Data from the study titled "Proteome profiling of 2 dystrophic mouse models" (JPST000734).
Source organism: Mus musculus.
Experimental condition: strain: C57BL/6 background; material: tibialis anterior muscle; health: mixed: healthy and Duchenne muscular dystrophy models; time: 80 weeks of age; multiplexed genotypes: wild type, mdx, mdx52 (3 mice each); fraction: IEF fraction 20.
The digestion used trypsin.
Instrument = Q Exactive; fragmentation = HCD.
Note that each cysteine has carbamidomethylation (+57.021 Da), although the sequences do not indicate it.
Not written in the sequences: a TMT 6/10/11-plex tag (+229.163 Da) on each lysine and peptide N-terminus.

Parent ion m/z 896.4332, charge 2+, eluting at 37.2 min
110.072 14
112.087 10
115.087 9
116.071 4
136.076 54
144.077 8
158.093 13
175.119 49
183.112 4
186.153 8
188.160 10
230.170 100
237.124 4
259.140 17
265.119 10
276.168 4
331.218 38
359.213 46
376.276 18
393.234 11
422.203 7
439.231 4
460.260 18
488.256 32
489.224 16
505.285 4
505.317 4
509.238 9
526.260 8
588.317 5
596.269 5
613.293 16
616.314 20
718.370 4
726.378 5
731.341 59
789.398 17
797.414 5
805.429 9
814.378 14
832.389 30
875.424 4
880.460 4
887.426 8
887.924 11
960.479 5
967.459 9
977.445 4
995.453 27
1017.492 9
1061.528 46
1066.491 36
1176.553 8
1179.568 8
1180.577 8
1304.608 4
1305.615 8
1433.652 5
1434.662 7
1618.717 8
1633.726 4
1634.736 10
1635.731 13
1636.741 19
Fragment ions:
| m/z | ion |
|---|---|
| 175.119 | y1 +R |
| 276.168 | y2 +T |
| 439.231 | y3 +Y |
| 526.260 | y4 +S |
| 613.293 | y5 +S |
| 726.378 | y6 +L |
| 797.414 | y7 +A |
| 960.479 | y8 +Y |
| 1061.528 | y9 +T |
| 1176.553 | y10 +D |
| 1304.608 | y11 +Q |
| 1433.652 | y12 +E |
| 359.213 | b1 +Q[Deamidated] |
| 488.256 | b2 +E |
| 616.314 | b3 +Q |
| 731.341 | b4 +D |
| 832.389 | b5 +T |
| 995.453 | b6 +Y |
| 1066.491 | b7 +A |
| 1179.568 | b8 +L |
| 158.093 | y1-NH3 |
| 259.140 | y2-NH3 |
| 422.203 | y3-NH3 |
| 509.238 | y4-NH3 |
| 596.269 | y5-NH3 |
| 814.378 | b5-H2O |
| 977.445 | b6-H2O |
| 331.218 | a1 |
| 460.260 | a2 |
| 588.317 | a3 |
| 967.459 | a6 |
| 887.426 | precursor-H2O++ |
| 887.924 | precursor-NH3++ |
| 237.124 | int(TY-CO) |
| 265.119 | int(TY) |
| 112.087 | imm R-NH3 |
| 136.076 | imm Y |
| 230.170 | intact tag |
| 1180.577 | b8 iso1 |
| 1434.662 | y12 iso1 |
Best match: Q[Deamidated]EQDTYALSSYTR
Conf.: high, 99%
Not ruled out: nothing close
Modifications: deamidation on Q1; Chemical formula: C74[13C]4H119N18[15N]O29; Precursor mass error: -0.4 ppm; Source protein: Acetyl-CoA acetyltransferase, mitochondrial (Acat1, Q8QZT1); Protein positions: 206-218; Measured neutral mass: 1790.852 Da; Order taken from the database: none